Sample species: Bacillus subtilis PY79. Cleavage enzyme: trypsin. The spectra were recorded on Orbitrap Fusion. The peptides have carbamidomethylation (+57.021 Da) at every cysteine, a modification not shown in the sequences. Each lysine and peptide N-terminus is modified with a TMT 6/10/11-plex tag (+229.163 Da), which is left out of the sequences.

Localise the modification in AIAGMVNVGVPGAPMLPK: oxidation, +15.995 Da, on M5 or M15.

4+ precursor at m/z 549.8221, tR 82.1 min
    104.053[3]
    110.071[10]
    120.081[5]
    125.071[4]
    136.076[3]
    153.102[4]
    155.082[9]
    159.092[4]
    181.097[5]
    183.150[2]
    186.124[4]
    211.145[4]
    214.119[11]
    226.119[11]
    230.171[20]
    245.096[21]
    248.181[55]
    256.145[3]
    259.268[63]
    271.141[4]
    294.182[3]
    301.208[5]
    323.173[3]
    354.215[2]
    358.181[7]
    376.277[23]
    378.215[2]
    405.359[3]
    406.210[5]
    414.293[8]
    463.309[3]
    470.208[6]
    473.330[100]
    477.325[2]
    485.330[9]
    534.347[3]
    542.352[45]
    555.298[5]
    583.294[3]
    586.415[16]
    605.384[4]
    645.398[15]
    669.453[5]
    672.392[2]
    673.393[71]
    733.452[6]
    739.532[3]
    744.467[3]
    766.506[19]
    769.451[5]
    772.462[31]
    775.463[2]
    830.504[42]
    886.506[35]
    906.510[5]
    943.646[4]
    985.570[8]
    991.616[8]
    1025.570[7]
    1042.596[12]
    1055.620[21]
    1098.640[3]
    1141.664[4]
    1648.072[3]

M15 accounts for b5 at 673.393, y5 at 830.504 and b7 at 886.506, which M5 cannot do. The site is M15, and the peptide is written AIAGMVNVGVPGAPM(ox)LPK.

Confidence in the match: secure, 99%
Fragment matches: 104.053 (Imm-M), 155.082 (internal-PG), 183.150 (internal-LP-CO), 186.124 (internal-VN-CO), 211.145 (internal-LP), 214.119 (internal-VN), 226.119 (internal-PGA), 230.171 (intact tag), 245.096 (internal-PM(ox)), 271.141 (internal-NVG), 301.208 (b1), 323.173 (internal-PGAP), 358.181 (internal-PM(ox)L), 376.277 (y1), 414.293 (b2), 470.208 (internal-PGAPM(ox)), 473.330 (y2), 485.330 (b3), 542.352 (b4), 583.294 (internal-PGAPM(ox)L), 586.415 (y3), 645.398 (a5), 669.453 (y4-CH4SO), 673.393 (b5), 733.452 (y4), 744.467 (a6), 766.506 (y5-CH4SO), 772.462 (b6), 830.504 (y5), 886.506 (b7), 985.570 (b8), 991.616 (y8-CH4SO), 1025.570 (b9-NH3), 1042.596 (b9), 1055.620 (y8), 1098.640 (precursor^2+), 1141.664 (b10)